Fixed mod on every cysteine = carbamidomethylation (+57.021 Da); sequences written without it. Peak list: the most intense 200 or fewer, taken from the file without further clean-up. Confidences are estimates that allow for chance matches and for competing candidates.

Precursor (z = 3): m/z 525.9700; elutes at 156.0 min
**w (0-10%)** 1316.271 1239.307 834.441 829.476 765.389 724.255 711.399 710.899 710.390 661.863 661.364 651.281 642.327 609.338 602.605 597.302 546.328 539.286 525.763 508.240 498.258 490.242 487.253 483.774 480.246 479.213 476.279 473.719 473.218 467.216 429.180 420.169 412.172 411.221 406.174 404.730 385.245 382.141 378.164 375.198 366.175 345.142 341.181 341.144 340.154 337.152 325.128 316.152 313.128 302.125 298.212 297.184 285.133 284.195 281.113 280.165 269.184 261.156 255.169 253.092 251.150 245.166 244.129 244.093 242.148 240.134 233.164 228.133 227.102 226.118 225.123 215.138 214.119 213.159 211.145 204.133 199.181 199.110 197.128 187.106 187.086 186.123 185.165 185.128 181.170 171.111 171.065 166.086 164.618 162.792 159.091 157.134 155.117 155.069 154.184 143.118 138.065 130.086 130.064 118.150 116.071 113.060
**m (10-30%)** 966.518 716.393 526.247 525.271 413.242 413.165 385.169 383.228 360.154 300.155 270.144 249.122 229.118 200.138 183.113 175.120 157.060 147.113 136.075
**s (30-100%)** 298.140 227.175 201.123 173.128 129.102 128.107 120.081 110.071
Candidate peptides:
1) [Acetyl]-LVNLQHLDLLNNK (probable)
Modifications: acetylation on the N-terminus | Molecular formula: C70H118N20O21 | Calculated mass: 1574.8780 Da | Error: +6.4 ppm | Explained intensity: 27% | Backbone bonds with an ion: 7 of 12 | Source protein: Leucine-rich repeat-containing protein 59 (LRRC59, Q96AG4) | Protein's organism: Homo sapiens | Measured neutral mass: 1574.888 Da
Peak assignments: imm(H) 110.071 | a(1) 128.107 | y(1)-H2O 129.102 | y(1)-NH3 130.086 | y(1) 147.113 | a(2) 227.175 | y(2)-NH3 244.129 | b(2) 255.169 | y(2) 261.156 | int(HLD) 366.175 | y(3) 375.198 | y(8) 2+ 483.774 | y(9)-NH3 2+ 539.286 | y(11) 2+ 661.364 | y(11) 2+ M+1 661.863 | y(6) 716.393 | y(7) 829.476

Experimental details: Sampled organism(s): Homo sapiens. The sample: material: cultured cells; medium: RPMI 1640 with 10% fetal calf serum. Proteins were cut into peptides with trypsin. Fragmentation used: HCD.